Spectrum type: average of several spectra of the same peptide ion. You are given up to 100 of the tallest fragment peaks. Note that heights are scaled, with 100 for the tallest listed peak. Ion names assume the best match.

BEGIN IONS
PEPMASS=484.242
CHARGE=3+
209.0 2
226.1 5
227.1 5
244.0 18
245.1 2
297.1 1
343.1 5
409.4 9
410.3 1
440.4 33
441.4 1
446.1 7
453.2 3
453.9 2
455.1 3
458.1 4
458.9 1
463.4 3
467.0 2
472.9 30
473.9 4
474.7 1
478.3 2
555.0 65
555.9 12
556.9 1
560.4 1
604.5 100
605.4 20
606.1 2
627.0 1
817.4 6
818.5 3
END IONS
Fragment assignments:
* 817.4 = y7
* 409.4 = y7++
* 472.9 = y8++
* 555.0 = y9++
* 604.5 = y10++
* 244.0 = b2
* 343.1 = b3
* 226.1 = b2-H2O
* 227.1 = b2-NH3
* 818.5 = y7 M+1
Candidate peptides: {"DQVYKPC[Carbamidomethyl]GEAKR": "very strong, 99%"}
Monoisotopic mass: 1449.7034 Da
Explained intensity: 70%
Bond coverage: 4 of 11
Residues the ladder does not order: D1-Q2, P6-R12

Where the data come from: The sample was sourced from Gallus gallus. MS/MS fragmentation: CID. The fragment scans are low resolution (about ±0.5 m/z).